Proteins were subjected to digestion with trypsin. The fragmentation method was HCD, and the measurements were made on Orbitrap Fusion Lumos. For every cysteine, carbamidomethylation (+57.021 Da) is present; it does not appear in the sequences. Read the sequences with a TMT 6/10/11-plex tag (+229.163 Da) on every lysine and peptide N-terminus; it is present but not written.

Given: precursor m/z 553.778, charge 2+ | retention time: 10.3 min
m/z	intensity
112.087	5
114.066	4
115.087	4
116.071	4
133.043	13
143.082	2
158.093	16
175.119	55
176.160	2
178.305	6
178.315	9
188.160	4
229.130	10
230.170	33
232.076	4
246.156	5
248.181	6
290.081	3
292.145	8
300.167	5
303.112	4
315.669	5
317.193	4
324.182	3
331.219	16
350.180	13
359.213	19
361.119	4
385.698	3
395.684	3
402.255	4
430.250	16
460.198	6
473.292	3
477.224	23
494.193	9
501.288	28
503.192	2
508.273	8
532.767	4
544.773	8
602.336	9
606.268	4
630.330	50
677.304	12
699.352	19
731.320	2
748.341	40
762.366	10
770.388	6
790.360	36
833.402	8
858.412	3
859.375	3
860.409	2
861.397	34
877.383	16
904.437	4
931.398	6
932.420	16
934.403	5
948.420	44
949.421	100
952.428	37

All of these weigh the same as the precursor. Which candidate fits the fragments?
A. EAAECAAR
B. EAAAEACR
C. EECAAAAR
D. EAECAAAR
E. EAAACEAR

Answer: A, EAAECAAR. The b and y ions that match come to 13 for A, 8 for B, 8 for C, 10 for D and 10 for E.

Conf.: 0.99
Marked peaks:
112.087: immonium R-NH3
115.087: int AA-CO
133.043: immonium C(cam)
143.082: int AA
158.093: y1-NH3
175.119: y1
229.130: y2-NH3
230.170: cleaved tag
232.076: int CA
246.156: y2
290.081: int EC
300.167: y3-NH3
303.112: int CAA
317.193: y3
331.219: a1
359.213: b1
361.119: int AEC
402.255: a2
430.250: b2
460.198: y4-NH3
473.292: a3
477.224: y4
501.288: b3
544.773: prec-H2O++
602.336: a4
606.268: y5
630.330: b4
677.304: y6
731.320: y7-NH3
748.341: y7
762.366: a5
790.360: b5
833.402: a6
861.397: b6